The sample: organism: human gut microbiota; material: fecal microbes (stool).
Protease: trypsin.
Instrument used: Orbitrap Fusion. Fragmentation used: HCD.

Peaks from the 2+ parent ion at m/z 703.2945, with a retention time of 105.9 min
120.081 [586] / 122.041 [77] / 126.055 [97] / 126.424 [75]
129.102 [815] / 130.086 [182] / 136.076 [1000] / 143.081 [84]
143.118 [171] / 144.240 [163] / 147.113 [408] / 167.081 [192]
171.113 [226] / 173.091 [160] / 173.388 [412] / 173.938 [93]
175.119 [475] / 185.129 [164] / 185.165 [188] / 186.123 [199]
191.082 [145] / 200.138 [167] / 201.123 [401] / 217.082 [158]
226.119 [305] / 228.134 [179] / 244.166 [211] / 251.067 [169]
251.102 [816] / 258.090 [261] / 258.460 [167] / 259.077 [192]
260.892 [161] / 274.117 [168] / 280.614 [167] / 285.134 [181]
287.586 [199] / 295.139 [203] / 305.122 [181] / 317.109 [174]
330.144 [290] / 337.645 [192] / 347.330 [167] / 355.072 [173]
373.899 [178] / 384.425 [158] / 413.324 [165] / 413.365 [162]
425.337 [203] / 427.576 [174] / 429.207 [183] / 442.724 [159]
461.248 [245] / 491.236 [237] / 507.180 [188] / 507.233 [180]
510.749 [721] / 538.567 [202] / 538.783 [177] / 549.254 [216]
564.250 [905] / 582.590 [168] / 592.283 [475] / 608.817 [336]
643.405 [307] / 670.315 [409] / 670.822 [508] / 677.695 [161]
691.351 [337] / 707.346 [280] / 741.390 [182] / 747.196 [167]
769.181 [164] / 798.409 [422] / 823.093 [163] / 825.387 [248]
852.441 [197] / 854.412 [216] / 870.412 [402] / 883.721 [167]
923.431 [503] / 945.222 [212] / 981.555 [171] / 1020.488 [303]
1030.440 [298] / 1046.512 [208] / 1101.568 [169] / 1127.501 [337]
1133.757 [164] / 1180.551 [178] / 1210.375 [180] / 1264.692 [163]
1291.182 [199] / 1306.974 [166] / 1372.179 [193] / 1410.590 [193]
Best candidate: DYPC[Carbamidomethyl]YVTGW[Dioxidation]GR
Estimated confidence: likely
Alternatives: n/a
Peaks accounted for: 136.076 immonium Y | 175.119 y_1 | 251.102 a_2 | 507.233 y_4 | 564.250 y_9^2 | 707.346 y_6 | 870.412 y_7 | 1030.440 y_8 | 1127.501 y_9